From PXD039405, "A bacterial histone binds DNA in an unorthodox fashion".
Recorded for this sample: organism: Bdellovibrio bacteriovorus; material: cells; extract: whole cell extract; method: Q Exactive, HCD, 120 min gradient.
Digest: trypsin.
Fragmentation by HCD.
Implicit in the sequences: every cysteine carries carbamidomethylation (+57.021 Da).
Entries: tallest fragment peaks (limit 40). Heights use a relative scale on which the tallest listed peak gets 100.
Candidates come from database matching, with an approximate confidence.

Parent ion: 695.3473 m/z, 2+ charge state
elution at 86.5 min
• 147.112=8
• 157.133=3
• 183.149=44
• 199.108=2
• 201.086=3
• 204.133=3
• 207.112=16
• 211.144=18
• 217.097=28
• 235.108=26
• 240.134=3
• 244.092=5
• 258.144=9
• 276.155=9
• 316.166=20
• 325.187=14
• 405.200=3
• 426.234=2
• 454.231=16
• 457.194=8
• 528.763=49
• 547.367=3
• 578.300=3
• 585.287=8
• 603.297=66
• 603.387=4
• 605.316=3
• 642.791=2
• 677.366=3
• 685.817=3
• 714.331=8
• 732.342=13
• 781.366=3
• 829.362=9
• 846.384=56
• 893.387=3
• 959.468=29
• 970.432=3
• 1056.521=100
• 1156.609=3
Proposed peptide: FSVPINEPTEEK
How sure: 0.99
Modified residues: none; Theoretical neutral mass: 1388.6824 Da; Precursor error: -1.7 ppm; Cleavages seen: 9 of 11; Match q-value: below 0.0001; Protein: 4-hydroxyphenylpyruvate dioxygenase (B9G79_01780, A0A1Z3N4I5); Protein's organism: Bdellovibrio bacteriovorus; Residues the ladder does not order: F1-S2, P8-T9
Peak labels: y1 (147.112) | internal PI-CO (183.149) | internal PT (199.108) | a2 (207.112) | internal PI (211.144) | b2-H2O (217.097) | b2 (235.108) | internal NE (244.092) | y2-H2O (258.144) | y2 (276.155) | b3-H2O (316.166) | internal PIN (325.187) | y3 (405.200) | internal PINE (454.231) | internal EPTE (457.194) | y9++ (528.763) | y10++ (578.300) | y5-H2O (585.287) | y5 (603.297) | y6-H2O (714.331) | y6 (732.342) | y7-NH3 (829.362) | y7 (846.384) | y8 (959.468) | y9 (1056.521)